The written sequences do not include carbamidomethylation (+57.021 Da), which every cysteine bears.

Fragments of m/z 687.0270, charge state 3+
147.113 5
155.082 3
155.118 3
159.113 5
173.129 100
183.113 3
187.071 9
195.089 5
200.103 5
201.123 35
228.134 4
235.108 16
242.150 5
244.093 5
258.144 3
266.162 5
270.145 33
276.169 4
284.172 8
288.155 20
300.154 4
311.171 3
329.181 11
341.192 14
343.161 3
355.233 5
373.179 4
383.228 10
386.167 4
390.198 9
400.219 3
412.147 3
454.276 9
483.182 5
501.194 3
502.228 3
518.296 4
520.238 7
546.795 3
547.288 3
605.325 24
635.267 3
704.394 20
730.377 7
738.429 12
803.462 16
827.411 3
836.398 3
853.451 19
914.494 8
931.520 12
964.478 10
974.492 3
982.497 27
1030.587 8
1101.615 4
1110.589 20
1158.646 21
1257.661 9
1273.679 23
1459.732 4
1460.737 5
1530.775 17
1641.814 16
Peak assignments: {"y(1) +K": 147.113, "y(3) +NE": 390.198, "y(4) +K": 518.296, "y(5) +S": 605.325, "y(6) +V": 704.394, "y(7) +V": 803.462, "y(8) +Q": 931.520, "y(9) +V": 1030.587, "y(11) +GA": 1158.646, "y(12) +N(deam)": 1273.679, "y(14) +GE": 1459.732, "y(14)++": 730.377, "y(15) +A": 1530.775, "b(2) +SI": 201.123, "b(3) +S": 288.155, "y(2)-H2O": 258.144, "y(8)-NH3": 914.494, "y(16)-NH3": 1641.814, "b(2)-H2O": 183.113, "b(3)-H2O": 270.145, "b(4)-H2O": 383.228, "a(2)": 173.129, "int GE": 187.071, "int QA": 200.103, "int VQ": 228.134, "int IQ": 242.150, "int NE": 244.093, "int SIQ-H2O": 311.171, "int SIQ": 329.181, "int N(deam)GAV": 343.161, "int QAGE": 386.167, "int SIQA": 400.219, "y(14) isotope": 1460.737}
Rank 1: SISIQAGEN(deam)GAVQVVSKNEK
Conf.: 98%
Chemical formula: C86H147N25O33
Calculated monoisotopic mass: 2058.0593 Da
Error: -0.1 ppm
Matched intensity: 67%
Protein: Ribosomal eL28/Mak16 domain-containing protein (BJF96_g4611, A0A2J8DQP3)
Position in protein: 59-78
Organism: Verticillium dahliae
Neutral mass: 2058.059 Da

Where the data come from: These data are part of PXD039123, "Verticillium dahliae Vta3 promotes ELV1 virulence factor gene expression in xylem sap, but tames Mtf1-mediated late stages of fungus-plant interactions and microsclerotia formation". Sample from Verticillium dahliae JR2. The study examines how the transcription factor Vta3 of the tomato wilt fungus Verticillium dahliae controls virulence genes and the regulator Mtf1. For proteomics, GFP-Trap pull-downs from the wild type, a free-GFP strain and a Vta3-GFP strain tested whether Mtf1 co-purifies with Vta3. Recorded for this sample: strain: JR2; material: mycelium; medium: potato dextrose medium; time: 5 days growth; extract: GFP-Trap pull-down eluate. Protease: trypsin. Mass spectrometer: Q Exactive HF. Multiply charged fragments may be listed at their singly charged m/z, since the data were charge-deconvoluted.